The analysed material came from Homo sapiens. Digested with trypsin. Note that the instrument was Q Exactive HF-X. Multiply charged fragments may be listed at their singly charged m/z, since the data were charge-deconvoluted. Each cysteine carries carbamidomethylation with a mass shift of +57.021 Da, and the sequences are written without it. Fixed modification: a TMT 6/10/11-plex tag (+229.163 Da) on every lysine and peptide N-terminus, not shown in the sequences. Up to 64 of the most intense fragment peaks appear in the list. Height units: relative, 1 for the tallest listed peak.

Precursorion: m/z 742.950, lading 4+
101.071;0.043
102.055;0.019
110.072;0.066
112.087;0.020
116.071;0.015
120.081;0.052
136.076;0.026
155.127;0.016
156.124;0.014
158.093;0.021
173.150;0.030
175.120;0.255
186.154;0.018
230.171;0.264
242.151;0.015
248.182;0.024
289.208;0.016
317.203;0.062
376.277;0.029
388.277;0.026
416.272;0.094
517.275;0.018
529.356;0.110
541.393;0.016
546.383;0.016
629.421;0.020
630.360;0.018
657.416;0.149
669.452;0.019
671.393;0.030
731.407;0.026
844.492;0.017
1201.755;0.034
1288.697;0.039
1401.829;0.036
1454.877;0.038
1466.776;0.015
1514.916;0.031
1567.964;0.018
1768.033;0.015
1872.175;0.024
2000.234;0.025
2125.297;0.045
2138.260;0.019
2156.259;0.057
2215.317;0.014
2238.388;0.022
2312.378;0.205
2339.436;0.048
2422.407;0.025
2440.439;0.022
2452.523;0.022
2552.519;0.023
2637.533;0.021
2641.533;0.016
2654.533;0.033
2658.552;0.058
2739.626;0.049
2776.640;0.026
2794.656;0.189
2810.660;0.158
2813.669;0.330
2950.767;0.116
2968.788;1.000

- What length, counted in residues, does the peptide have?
  Its length is 20 residues.

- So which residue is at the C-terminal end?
  R = arginine.

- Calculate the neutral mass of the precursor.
  The value is 2967.771 Da, the product of (m/z − 1.00728) and 4.

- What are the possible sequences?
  {"SVLQPSQQKLAEKLTILNDR": "99%"}

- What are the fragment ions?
  101.071 = imm Q, 102.055 = imm E, 112.087 = imm R-NH3, 158.093 = y1-NH3, 175.120 = y1, 230.171 = tag ion, 289.208 = a1, 317.203 = b1, 388.277 = a2, 416.272 = b2, 517.275 = y4, 529.356 = b3, 629.421 = a4, 630.360 = y5, 657.416 = b4, 731.407 = y6, 844.492 = y7, 1201.755 = y8, 1401.829 = y10, 1454.877 = b9, 1514.916 = y11, 1567.964 = b10, 1768.033 = b12, 1872.175 = y12, 2000.234 = y13, 2125.297 = b13, 2215.317 = y15, 2238.388 = b14, 2312.378 = y16, 2339.436 = b15, 2422.407 = y17-H2O, 2440.439 = y17, 2452.523 = b16, 2794.656 = b19, 2968.788 = precursor

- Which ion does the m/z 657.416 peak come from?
  Identity of m/z 657.416: b4 - the first 4 residues (SVLQ), charge 1+.

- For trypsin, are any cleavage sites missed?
  2, namely after K9 and K13.